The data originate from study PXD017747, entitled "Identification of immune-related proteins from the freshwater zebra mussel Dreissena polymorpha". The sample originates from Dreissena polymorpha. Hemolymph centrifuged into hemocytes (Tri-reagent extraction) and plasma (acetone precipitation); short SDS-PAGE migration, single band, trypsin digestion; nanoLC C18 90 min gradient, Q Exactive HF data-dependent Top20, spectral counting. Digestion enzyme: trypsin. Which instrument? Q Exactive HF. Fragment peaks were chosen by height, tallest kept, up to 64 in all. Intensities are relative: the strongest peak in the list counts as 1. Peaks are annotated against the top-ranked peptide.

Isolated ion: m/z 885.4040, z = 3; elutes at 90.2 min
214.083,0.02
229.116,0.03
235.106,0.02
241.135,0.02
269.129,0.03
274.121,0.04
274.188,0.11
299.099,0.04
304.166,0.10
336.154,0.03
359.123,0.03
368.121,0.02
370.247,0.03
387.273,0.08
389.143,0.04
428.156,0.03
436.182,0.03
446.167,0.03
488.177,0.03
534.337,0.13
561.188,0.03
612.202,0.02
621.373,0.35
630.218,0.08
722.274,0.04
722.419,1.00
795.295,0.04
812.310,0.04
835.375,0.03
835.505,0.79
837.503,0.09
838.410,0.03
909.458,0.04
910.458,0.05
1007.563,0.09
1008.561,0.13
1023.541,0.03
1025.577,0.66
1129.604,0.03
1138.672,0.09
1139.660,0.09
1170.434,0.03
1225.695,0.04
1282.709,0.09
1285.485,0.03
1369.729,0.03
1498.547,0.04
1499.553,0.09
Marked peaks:
274.188,y2 +VR
387.273,y3 +I
534.337,y4 +F
621.373,y5 +S
722.419,y6 +T
835.505,y7 +L
1025.577,y8 +W(kyn)
1138.672,y9 +L
1225.695,y10 +S
1282.709,y11 +G
812.310,b8
1170.434,b12
370.247,y3-NH3
1007.563,y8-H2O
1008.561,y8-NH3
299.099,b4-H2O
446.167,b5-H2O
795.295,b8-NH3
1498.547,b16-H2O
235.106,internal SF
304.166,internal LW(kyn)
336.154,internal TSF
359.123,internal GDAD
436.182,internal SFSN
First choice: GDGSFSNFGDADDSGSLW(kyn)LTSFIVR
Estimated confidence: probable, 90%
Mods: oxidation to kynurenine on W18 | Formula: C116H168N30O42 | Intensity explained: 81% | From protein: Uncharacterized protein (DPMN_108715, A0A9D4K9F4) | Residues: 1043-1067 | Protein's organism: Dreissena polymorpha | Measured neutral mass: 2653.190 Da